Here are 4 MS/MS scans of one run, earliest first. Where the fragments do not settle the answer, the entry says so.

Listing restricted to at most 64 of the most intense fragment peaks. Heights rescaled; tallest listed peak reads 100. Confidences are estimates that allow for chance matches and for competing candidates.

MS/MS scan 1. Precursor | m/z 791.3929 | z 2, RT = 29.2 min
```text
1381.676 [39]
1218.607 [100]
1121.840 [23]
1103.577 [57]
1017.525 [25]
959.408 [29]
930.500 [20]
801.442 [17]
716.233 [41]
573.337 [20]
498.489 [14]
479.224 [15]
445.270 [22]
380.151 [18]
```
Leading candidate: VTYDSSQEVQNAIK (fairly confident)
Chemical formula: C67H108N18O26
Peak labels: 445.270 -> y4, 573.337 -> y5, 801.442 -> y7, 1103.577 -> y10, 1218.607 -> y11, 1381.676 -> y12

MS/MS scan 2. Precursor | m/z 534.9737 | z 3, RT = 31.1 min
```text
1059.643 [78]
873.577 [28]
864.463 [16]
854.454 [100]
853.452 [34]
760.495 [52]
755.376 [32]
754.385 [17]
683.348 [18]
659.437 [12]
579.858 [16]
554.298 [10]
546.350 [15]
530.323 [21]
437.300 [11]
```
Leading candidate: NTAASVGEITLK(cam)ITK (doubtful)
Peak labels: 437.300 -> y7++, 530.323 -> y9++, 579.858 -> y10++, 659.437 -> y5, 760.495 -> y6, 873.577 -> y7, 1059.643 -> y9

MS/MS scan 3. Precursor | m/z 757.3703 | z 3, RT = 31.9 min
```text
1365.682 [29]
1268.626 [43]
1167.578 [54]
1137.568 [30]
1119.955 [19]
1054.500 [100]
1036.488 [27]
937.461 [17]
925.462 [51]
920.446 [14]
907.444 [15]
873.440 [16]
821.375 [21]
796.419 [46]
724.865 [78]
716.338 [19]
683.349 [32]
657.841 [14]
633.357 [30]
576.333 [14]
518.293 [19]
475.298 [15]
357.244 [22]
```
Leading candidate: VGGGSSSNKMPTLEEYGTNLTK (fairly confident)
Chemical formula: C95H156N26O36S
Peak labels: 576.333 -> y5, 633.357 -> y6, 683.349 -> y12++, 796.419 -> y7, 907.444 -> y8-H2O, 925.462 -> y8, 1036.488 -> y9-H2O, 1054.500 -> y9, 1167.578 -> y10, 1268.626 -> y11, 1365.682 -> y12

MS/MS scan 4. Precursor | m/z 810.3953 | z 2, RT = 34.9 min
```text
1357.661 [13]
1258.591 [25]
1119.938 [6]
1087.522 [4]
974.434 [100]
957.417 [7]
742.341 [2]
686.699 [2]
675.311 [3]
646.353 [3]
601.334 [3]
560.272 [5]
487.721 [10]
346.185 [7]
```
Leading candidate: VYVGNLPW(ox)DVDNGR (tentative); else VYVGNLP(ox)WDVDNGR (doubtful)
The peaks do not settle the modification site.
Peak labels, assuming the first: 346.185 -> y3, 487.721 -> y8++, 560.272 -> y5, 646.353 -> b6, 675.311 -> y6, 957.417 -> y8-NH3, 974.434 -> y8, 1087.522 -> y9, 1258.591 -> y11, 1357.661 -> y12

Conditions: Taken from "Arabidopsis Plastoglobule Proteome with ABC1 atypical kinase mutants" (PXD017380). Derived from Arabidopsis thaliana. Conditions of this sample: strain: Col-0; time: 2.5 weeks growth; medium: soil, 16 hour photoperiod. Protease for the digest: trypsin. The mass spectrometer was Q Exactive.